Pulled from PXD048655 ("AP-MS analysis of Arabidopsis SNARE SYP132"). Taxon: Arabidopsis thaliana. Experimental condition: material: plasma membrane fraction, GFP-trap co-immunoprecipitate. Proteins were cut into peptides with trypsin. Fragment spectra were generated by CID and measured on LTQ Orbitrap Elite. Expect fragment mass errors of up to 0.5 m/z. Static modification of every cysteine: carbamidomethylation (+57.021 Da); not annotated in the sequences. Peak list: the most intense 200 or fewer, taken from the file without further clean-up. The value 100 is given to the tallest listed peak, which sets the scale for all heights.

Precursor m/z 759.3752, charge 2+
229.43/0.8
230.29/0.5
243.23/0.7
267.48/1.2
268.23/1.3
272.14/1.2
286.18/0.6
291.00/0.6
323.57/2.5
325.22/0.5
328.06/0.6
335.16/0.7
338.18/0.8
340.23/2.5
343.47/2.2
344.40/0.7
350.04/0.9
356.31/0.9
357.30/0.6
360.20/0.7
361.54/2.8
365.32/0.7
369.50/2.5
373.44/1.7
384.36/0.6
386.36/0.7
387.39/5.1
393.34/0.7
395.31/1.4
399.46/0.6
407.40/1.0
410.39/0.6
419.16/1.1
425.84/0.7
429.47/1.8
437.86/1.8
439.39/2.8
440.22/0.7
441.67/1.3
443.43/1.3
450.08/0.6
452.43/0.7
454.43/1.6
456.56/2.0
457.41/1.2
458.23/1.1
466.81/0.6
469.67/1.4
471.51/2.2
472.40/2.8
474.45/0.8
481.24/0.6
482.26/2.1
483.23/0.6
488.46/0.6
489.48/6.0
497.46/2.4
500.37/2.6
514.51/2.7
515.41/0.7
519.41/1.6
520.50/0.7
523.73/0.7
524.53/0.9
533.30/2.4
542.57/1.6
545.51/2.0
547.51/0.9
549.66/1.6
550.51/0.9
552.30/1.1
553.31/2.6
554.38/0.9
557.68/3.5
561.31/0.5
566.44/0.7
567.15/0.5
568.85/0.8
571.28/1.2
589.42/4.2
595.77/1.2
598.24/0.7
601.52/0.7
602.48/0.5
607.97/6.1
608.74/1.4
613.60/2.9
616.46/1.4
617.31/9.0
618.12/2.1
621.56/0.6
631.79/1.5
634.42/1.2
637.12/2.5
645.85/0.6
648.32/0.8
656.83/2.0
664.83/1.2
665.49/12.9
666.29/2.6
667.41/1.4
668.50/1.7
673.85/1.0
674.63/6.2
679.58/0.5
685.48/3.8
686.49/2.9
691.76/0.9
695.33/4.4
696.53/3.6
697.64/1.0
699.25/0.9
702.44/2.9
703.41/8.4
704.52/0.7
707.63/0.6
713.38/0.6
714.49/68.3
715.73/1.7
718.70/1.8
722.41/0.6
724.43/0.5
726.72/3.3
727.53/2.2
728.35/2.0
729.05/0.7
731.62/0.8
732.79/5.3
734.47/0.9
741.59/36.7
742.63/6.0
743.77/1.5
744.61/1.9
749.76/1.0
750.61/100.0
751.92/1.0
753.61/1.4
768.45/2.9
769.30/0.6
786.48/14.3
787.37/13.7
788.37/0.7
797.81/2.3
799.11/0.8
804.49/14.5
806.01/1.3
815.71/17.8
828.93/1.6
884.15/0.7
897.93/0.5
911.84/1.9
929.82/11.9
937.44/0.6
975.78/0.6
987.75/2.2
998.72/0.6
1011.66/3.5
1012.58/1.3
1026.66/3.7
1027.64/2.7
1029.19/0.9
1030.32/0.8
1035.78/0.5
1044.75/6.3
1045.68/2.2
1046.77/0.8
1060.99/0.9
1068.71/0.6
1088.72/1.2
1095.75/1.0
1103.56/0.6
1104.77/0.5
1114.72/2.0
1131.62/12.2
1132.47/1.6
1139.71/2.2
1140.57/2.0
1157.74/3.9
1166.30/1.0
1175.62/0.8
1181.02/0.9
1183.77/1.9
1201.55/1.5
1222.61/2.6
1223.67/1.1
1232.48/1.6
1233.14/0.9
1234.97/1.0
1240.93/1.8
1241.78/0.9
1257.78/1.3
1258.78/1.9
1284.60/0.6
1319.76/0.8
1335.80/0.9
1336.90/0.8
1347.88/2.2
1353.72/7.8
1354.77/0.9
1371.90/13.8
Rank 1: GIDTSDNTPQQTIK
ID confidence: 99%
Precursor error: -0.7 ppm
Share of listed intensity explained: 55%
Backbone bonds with an ion: 9 of 13
Termini: one end was not made by the enzyme
Annotation: precursor-H2O(2+) at 750.61; y6 at 714.49; y7 at 815.71; b8 at 804.49; b8-H2O at 786.48; b13 at 1371.90; y12-H2O(2+) at 665.49; y10 at 1131.62; y8 at 929.82; b7 at 703.41; b13-H2O at 1353.72; y9 at 1044.75; y12(2+) at 674.63; y4 at 489.48; b4 at 387.39; b6 at 589.42; b11 at 1157.74; b7-H2O at 685.48; y9-H2O at 1026.66; b10-H2O at 1011.66; y4-NH3 at 472.40; y3 at 361.54; b4-H2O at 369.50; b11-H2O at 1139.71; y3-H2O at 343.47; y9 isotope at 1045.68; y12 at 1347.88; y4-H2O at 471.51; y10-NH3 at 1114.72; y10 isotope at 1132.47; b10-H2O isotope at 1012.58; b13-H2O isotope at 1354.77; b7 isotope at 704.52